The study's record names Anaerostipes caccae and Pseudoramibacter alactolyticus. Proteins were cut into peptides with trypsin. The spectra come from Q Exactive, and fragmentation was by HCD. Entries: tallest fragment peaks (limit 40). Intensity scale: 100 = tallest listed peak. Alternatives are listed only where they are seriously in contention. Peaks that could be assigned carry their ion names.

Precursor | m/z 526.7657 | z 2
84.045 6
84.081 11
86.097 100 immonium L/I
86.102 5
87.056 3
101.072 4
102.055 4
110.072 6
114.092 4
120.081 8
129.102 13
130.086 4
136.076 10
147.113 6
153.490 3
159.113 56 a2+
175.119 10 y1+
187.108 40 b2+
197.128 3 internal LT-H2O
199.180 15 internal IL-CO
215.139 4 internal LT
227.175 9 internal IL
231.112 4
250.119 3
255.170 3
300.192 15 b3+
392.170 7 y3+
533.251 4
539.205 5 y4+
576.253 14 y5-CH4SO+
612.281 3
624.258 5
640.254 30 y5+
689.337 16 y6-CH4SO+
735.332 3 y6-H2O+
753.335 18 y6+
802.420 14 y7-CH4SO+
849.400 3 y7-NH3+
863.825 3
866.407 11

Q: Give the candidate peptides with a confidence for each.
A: SVILTM[Oxidation]GC[Carbamidomethyl]R - 0.99

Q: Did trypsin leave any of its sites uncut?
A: Missed sites: 0.

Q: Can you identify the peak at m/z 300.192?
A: At m/z 300.192 the ion is b3+, which denotes the first 3 residues (SVI), charge 1+.

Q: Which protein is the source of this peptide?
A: Pyridine nucleotide-disulfide oxidoreductase (HMP0721_2297, E6MJW2, Pseudoramibacter alactolyticus), residues 112 to 120.

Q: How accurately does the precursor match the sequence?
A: We calculate m/z 526.7650, so the error is +1.3 ppm.